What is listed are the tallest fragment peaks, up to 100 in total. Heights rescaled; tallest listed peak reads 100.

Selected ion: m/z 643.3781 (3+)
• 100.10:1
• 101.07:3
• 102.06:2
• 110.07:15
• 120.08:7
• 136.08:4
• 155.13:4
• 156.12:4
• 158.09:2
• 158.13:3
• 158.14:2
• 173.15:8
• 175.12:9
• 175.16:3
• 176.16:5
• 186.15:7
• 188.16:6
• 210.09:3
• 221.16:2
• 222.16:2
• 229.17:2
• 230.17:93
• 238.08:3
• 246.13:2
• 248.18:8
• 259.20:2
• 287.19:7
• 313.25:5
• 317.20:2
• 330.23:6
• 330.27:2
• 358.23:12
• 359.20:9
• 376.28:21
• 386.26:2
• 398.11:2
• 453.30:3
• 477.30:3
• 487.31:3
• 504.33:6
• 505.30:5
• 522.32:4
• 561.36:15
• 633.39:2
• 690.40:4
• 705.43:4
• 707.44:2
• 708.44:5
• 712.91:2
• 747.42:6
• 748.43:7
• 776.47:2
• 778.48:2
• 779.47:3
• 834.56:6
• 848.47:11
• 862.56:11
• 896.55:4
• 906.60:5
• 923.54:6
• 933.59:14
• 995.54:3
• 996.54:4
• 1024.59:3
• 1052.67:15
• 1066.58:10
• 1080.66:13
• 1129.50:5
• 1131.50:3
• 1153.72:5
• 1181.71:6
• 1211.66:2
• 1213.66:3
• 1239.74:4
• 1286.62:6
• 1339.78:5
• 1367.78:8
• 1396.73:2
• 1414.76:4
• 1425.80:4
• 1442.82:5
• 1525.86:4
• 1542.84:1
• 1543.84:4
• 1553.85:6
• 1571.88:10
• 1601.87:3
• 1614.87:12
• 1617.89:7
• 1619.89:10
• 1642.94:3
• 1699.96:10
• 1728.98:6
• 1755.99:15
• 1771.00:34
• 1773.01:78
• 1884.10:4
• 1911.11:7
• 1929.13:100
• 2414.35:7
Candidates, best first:
- [+229.1629]-GAFK[+229.1629]AFTGEGQK[+229.1629] (confidence 99%)
Mods: a TMT 6/10/11-plex tag on the N-terminus, a TMT 6/10/11-plex tag on K4 and a TMT 6/10/11-plex tag on K12; Calculated monoisotopic mass: 1927.1136 Da; Precursor error: -0.6 ppm; Backbone bonds with an ion: 11 of 11; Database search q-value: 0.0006; Protein's organism: Homo sapiens; Measured neutral mass: 1927.112 Da; Residues whose order the peaks leave open: none
Ion assignments:
376.28,y1
504.33,y2
561.36,y3
690.40,y4
747.42,y5
848.47,y6
995.54,y7
1066.58,y8
287.19,b1
358.23,b2
505.30,b3
862.56,b4
933.59,b5
1080.66,b6
1181.71,b7
1367.78,b9
487.31,y2-NH3
259.20,a1
330.23,a2
477.30,a3
834.56,a4
1052.67,a6
1153.72,a7
1339.78,a9
101.07,imm Q
102.06,imm E
120.08,imm F
230.17,intact tag

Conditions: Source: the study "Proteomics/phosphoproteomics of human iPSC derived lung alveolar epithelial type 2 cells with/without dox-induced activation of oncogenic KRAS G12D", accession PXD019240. Species of origin: Homo sapiens. Digestion: trypsin. The peptides were measured on Q Exactive HF-X. Peaks come from MaxQuant's processed lists, in which most multiply charged fragments are given as 1+.